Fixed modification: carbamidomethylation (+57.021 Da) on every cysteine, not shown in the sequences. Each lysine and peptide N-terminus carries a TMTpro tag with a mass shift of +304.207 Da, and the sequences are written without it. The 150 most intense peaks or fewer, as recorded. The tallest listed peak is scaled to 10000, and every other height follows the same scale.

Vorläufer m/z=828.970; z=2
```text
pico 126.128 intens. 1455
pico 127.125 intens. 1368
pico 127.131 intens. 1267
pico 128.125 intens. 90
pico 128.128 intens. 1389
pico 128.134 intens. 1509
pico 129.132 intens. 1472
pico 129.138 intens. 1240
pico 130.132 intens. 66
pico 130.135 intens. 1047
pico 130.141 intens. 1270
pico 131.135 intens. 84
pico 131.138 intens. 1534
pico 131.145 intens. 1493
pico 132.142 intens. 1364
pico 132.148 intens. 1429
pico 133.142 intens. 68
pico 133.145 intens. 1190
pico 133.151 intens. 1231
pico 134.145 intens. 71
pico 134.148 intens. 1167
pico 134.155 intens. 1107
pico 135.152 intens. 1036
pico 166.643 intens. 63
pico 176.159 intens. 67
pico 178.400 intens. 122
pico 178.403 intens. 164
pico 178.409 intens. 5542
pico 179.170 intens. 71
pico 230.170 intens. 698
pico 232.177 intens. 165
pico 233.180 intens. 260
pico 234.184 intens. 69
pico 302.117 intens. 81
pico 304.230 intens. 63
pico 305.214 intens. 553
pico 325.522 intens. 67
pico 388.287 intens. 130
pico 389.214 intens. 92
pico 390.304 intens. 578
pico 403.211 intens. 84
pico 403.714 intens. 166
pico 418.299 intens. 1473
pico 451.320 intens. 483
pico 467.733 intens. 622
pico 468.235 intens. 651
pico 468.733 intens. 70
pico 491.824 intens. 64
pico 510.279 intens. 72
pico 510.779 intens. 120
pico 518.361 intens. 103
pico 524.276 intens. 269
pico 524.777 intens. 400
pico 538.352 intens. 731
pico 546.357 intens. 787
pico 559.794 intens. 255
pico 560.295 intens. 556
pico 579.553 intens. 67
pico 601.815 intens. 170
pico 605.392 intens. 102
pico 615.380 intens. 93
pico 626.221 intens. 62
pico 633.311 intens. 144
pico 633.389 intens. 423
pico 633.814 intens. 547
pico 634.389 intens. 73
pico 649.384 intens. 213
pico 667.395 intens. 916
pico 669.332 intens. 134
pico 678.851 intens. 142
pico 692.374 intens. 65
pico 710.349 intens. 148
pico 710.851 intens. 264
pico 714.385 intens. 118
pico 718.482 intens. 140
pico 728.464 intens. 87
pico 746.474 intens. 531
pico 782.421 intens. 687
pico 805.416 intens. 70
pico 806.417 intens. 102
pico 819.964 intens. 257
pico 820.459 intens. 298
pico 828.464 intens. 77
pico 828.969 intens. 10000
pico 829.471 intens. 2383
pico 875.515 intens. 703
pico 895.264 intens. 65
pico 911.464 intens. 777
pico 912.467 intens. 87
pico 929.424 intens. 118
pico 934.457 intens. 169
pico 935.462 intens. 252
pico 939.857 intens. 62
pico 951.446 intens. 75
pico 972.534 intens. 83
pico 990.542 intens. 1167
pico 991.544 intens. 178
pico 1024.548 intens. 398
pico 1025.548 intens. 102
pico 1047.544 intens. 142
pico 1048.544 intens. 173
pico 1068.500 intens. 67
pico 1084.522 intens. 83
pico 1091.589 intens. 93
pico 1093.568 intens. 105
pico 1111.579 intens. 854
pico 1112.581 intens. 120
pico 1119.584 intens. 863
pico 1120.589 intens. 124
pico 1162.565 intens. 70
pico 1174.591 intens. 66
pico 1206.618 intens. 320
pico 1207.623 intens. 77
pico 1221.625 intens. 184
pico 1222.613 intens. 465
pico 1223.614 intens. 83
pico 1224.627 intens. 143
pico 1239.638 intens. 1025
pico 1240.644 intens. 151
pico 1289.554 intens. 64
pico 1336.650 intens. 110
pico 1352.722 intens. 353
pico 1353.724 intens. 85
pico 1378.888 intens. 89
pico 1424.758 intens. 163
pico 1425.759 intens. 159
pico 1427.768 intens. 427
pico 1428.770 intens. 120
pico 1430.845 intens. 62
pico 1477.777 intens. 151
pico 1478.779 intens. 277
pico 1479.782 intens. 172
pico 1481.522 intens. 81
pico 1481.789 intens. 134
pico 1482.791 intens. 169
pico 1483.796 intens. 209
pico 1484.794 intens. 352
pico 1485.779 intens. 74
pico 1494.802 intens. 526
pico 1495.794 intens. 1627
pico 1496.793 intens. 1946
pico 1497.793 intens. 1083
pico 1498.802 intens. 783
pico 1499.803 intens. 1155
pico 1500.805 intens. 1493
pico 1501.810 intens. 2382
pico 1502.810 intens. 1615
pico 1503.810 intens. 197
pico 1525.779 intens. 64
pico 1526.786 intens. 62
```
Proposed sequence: IQSLEDESK
Certainty: 99%
Modifications: only the fixed ones
Theoretical neutral mass: 1655.9227 Da
Explained intensity: 63%
Bonds covered: 8 of 8
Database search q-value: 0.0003
Labelled peaks: 828.969: p++ | 829.471: p++ isotope | 131.138: reporter | 128.134: reporter | 131.145: reporter | 418.299: b1 | 129.132: reporter | 126.128: reporter | 132.148: reporter | 128.128: reporter | 127.125: reporter | 132.142: reporter | 130.141: reporter | 127.131: reporter | 129.138: reporter | 133.151: reporter | 133.145: reporter | 134.148: reporter | 990.542: b6 | 134.155: reporter | 130.135: reporter | 135.152: reporter | 1239.638: y8 | 667.395: y3 | 1119.584: b7 | 1111.579: y7 | 546.357: b2 | 911.464: y5 | 538.352: y2 | 875.515: b5 | 782.421: y4 | 390.304: a1 | 305.214: intact tag | 746.474: b4 | 451.320: y1 | 1222.613: y8-NH3 | 633.389: b3 | 1024.548: y6 | 1206.618: b8 | 820.459: p-NH3++ | 819.964: p-H2O++ | 649.384: y3-H2O | 1221.625: y8-H2O | 991.544: b6 isotope | 1240.644: y8 isotope | 718.482: a4 | 1120.589: b7 isotope | 1112.581: y7 isotope | 1093.568: y7-H2O | 518.361: a2 | 605.392: a3 | 1025.548: y6 isotope | 615.380: b3-H2O | 1091.589: a7 | 128.125: reporter | 912.467: y5 isotope | 728.464: b4-H2O | 131.135: reporter | 1223.614: y8-NH3 isotope | 972.534: b6-H2O | 1207.623: b8 isotope | 634.389: b3 isotope | 134.145: reporter | 133.142: reporter | 130.132: reporter

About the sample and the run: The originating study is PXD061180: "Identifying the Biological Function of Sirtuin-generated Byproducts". This sample is of Homo sapiens origin. Conditions of this sample: strain: HCT116; material: cell lysate; extract: soluble fraction after 48-58 °C heat gradient; multiplexed treatments: water control, O-acetyl-ADP-ribose, ADP-ribose, nicotinamide, NAD, AMP (1 mM each). Digestion: trypsin. Acquisition: HCD on Orbitrap Fusion Lumos.